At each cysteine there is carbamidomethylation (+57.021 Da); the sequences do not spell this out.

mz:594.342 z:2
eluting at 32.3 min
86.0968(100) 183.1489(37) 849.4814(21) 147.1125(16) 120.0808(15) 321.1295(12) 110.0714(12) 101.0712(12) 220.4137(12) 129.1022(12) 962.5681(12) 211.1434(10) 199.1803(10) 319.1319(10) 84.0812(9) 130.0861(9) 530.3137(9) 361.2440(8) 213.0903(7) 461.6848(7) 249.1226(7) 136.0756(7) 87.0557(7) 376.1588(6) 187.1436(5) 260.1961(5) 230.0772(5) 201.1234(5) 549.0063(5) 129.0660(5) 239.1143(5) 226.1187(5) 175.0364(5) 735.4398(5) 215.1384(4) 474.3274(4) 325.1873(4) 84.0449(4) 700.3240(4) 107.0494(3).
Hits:
  GAPLNNFLTLK: very high
Modifications: none; Monoisotopic mass: 1186.6710 Da; Explained intensity: 73%; Backbone bonds with an ion: 8 of 10; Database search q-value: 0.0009; Taxon: Plasmodium falciparum; Neutral mass: 1186.669 Da; Order not shown by the fragments: G1-A2, N6-F7
What each peak is: 84.0812 -> imm. K-NH3; 86.0968 -> imm. L/I; 87.0557 -> imm. N; 101.0712 -> a2; 120.0808 -> imm. F; 129.0660 -> b2; 129.1022 -> y1-H2O; 130.0861 -> y1-NH3; 147.1125 -> y1; 183.1489 -> int PL-CO; 187.1436 -> int LT-CO; 211.1434 -> int PL; 215.1384 -> int LT; 226.1187 -> b3; 260.1961 -> y2; 325.1873 -> int PLN; 361.2440 -> y3; 376.1588 -> int NNF; 474.3274 -> y4; 530.3137 -> y9^2; 735.4398 -> y6; 849.4814 -> y7; 962.5681 -> y8

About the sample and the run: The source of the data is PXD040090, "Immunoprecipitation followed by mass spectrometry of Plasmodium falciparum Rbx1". The material is from Plasmodium falciparum 3D7. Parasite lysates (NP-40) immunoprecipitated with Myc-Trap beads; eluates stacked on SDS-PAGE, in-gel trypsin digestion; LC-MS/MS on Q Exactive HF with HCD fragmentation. The sample: genotype: episomal PfRbx1-myc expression; treatment: Myc-Trap immunoprecipitation; extract: anti-Myc immunoprecipitate eluate. enzyme=trypsin. Note that the data were acquired on Q Exactive HF with HCD fragmentation.